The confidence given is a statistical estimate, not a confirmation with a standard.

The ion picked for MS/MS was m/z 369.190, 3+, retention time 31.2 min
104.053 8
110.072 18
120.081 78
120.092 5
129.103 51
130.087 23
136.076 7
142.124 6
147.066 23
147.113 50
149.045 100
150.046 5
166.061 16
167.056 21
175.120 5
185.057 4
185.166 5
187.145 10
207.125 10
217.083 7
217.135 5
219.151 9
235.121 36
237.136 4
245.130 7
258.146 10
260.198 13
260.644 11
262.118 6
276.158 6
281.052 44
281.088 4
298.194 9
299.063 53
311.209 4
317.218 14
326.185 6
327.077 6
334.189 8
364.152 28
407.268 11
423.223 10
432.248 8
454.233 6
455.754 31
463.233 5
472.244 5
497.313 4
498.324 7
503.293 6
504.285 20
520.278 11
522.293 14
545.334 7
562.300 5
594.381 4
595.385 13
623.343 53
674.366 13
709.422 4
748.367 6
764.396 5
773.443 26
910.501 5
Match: DDKLNPFEK, 99%
Elemental formula: C49H76N12O17
Backbone bonds with an ion: 5 of 8
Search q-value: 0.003
Source protein: Citrate/oxoglutarate carrier protein (YHM2, Q04013)
Location: 210-218
Precursor neutral mass: 1104.548 Da
Order not fixed by the main ion series: D1-L4
Fragment ions: 120.08: imm(F); 129.10: y1-H2O; 147.11: y1; 130.09: y1-NH3; 260.64: y4++; 520.28: y4; 423.22: y3; 258.15: y2-H2O; 276.16: y2; 454.23: b4-H2O; 472.24: b4

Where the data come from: The specimen is from Saccharomyces cerevisiae. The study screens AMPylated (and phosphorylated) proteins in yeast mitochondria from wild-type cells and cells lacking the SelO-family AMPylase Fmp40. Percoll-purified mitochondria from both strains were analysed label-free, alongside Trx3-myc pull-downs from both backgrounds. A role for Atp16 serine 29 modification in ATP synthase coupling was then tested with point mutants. The proteins underwent trypsin digestion. The spectra were recorded with HCD fragmentation.